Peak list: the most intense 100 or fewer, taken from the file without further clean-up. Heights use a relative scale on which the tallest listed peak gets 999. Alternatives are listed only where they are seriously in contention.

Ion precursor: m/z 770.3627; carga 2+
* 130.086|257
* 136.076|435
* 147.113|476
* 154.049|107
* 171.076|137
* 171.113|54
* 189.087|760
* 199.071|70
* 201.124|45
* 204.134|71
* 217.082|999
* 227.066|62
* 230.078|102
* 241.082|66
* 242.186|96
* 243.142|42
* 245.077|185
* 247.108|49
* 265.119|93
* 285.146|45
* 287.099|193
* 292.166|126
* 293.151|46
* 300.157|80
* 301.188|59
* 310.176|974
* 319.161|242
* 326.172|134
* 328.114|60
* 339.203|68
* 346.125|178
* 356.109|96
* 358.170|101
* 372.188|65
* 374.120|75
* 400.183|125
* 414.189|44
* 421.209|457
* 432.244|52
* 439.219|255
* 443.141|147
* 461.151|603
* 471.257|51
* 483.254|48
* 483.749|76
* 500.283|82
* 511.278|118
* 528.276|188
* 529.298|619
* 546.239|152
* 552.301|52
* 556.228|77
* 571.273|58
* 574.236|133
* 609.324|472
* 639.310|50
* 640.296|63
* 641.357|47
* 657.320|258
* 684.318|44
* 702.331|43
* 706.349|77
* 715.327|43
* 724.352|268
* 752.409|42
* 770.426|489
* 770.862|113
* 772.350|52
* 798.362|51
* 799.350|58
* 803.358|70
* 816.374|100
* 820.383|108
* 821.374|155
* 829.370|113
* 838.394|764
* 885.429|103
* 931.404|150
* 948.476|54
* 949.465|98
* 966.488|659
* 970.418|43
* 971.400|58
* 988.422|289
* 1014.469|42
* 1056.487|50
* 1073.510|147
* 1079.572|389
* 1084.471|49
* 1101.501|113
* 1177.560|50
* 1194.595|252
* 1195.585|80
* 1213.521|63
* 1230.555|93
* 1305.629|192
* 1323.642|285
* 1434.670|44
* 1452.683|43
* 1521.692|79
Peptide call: SEEDLKNDGIEYK
Assignment confidence: confident, 99%
Competing matches: none in contention
Modifications: none
Molecular formula: C65H102N16O27
Monoisotopic mass: 1538.7100 Da
Mass error: +0.5 ppm
Cleavages seen: 12 of 12
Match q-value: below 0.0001
Identified fragments:
- 130.086: y1-NH3
- 136.076: Imm-Y
- 147.113: y1
- 171.113: GI internal
- 189.087: a2
- 199.071: b2-H2O
- 217.082: b2
- 227.066: ED-H2O internal
- 230.078: ND internal
- 242.186: LK internal
- 245.077: ED internal
- 287.099: NDG internal
- 292.166: y2-H2O
- 293.151: y2-NH3
- 300.157: GIE internal
- 310.176: y2
- 328.114: b3-H2O
- 346.125: b3
- 356.109: EED-H2O internal
- 358.170: KND internal
- 374.120: EED internal
- 400.183: NDGI internal
- 421.209: y3-H2O
- 439.219: y3
- 443.141: b4-H2O
- 461.151: b4
- 471.257: DLKN internal
- 483.749: y8++
- 546.239: a5
- 552.301: y4
- 556.228: b5-H2O
- 574.236: b5
- 609.324: y5
- 684.318: b6-H2O
- 702.331: b6
- 724.352: y6
- 798.362: b7-H2O
- 799.350: b7-NH3
- 816.374: b7
- 820.383: y7-H2O
- 821.374: y7-NH3
- 838.394: y7
- 931.404: b8
- 948.476: y8-H2O
- 949.465: y8-NH3
- 966.488: y8
- 970.418: b9-H2O
- 971.400: b9-NH3
- 988.422: b9
- 1073.510: a10
- 1079.572: y9
- 1084.471: b10-NH3
- 1101.501: b10
- 1194.595: y10
- 1213.521: b11-NH3
- 1230.555: b11
- 1305.629: y11-H2O
- 1323.642: y11
- 1434.670: y12-H2O
- 1452.683: y12

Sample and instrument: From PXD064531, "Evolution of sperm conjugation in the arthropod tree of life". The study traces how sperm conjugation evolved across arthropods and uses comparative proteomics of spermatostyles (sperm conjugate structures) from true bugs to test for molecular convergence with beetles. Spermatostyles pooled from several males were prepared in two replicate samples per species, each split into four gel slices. Digestion enzyme: trypsin. Note that the instrument was Orbitrap Fusion Lumos.